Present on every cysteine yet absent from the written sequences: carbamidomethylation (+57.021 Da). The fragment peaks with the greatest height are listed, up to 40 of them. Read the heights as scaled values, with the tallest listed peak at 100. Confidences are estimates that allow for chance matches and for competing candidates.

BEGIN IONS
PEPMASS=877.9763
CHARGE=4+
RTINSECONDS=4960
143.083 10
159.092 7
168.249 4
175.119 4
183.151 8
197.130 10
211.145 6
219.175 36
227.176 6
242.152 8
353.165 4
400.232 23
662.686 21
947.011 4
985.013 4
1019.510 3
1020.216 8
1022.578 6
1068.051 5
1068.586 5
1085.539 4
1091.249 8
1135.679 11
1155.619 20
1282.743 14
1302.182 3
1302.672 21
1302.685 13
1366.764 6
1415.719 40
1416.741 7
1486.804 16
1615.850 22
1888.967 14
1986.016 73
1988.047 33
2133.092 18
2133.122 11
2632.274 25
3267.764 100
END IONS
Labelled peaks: 175.119 [y1] | 400.232 [y4] | 1068.586 [y11] | 1155.619 [y12] | 1302.685 [y13] | 1486.804 [y15] | 1615.850 [y16] | 1888.967 [y18] | 1986.016 [y19] | 662.686 [y19(3+)] | 2133.092 [y20] | 1302.182 [y24(2+)] | 3267.764 [y30] | 143.083 [b2] | 242.152 [b3] | 985.013 [y19-NH3(2+)] | 183.151 [int. PI-CO] | 197.130 [int. VP] | 211.145 [int. PI] | 227.176 [int. LL] | 159.092 [immonium W]
Ranked matches:
1. AAVPIVNLKDELLFPSWEALFSGSEGPLKPGAR (fairly confident, 90%)
Mods: none
Molecular formula: C163H254N40O46
Precursor error: -0.1 ppm
Share of listed intensity explained: 61%
Backbone bonds with an ion: 13 of 32
Protein's organism: Homo sapiens
Neutral mass: 3507.876 Da

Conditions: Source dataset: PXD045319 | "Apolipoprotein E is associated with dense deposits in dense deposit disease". Derived from Homo sapiens. Conditions of this sample: material: laser-microdissected glomeruli (FFPE kidney biopsy); clinical group: dense deposit disease. The proteins underwent trypsin digestion.